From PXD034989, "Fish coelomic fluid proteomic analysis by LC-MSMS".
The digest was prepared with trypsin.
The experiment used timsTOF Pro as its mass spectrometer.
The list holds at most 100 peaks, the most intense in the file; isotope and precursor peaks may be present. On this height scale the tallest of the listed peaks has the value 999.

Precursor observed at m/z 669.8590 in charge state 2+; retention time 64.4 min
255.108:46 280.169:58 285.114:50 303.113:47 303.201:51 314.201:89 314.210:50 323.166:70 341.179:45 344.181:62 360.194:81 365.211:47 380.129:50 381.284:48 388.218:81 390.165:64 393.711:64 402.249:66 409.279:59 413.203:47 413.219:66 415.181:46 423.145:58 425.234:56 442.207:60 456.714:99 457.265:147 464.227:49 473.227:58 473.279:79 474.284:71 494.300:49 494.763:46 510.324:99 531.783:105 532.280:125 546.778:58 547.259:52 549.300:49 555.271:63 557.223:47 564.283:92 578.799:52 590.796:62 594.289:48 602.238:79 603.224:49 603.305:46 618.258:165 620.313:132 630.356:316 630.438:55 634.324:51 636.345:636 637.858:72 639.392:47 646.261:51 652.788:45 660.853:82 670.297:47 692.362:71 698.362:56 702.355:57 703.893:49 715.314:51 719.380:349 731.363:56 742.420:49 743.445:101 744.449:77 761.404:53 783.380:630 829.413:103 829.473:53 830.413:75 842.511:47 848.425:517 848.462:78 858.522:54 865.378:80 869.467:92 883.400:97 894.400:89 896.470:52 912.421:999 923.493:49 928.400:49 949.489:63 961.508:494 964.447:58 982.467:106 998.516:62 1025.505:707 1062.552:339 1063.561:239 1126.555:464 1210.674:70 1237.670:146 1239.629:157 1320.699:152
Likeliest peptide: VLTLEM(ox)YANLR
Match confidence: 99%
Chemical formula: C59H99N15O18S; Monoisotopic mass: 1337.7013 Da; Precursor error: +1.6 ppm; Matched intensity: 56%; Precursor neutral mass: 1337.703 Da; Residues whose order the peaks leave open: N9-R11
Ion assignments:
mz,ion
912.42,y7
1025.51,y8
636.35,y5
783.38,y6
848.43,b7-H2O
961.51,y8-CH4SO
1126.56,y9
719.38,y6-CH4SO
1062.55,y9-CH4SO
1063.56,y9-CH4SO M+1
1239.63,y10
457.27,internal LTLE
620.31,y10^2
456.71,y7^2
894.40,y7-H2O
660.85,precursor-H2O^2
473.28,y4
637.86,precursor-CH4SO^2
402.25,y3
390.17,internal LEM(ox)
555.27,y9-NH3^2
344.18,internal TLE
409.28,b4-H2O
314.21,b3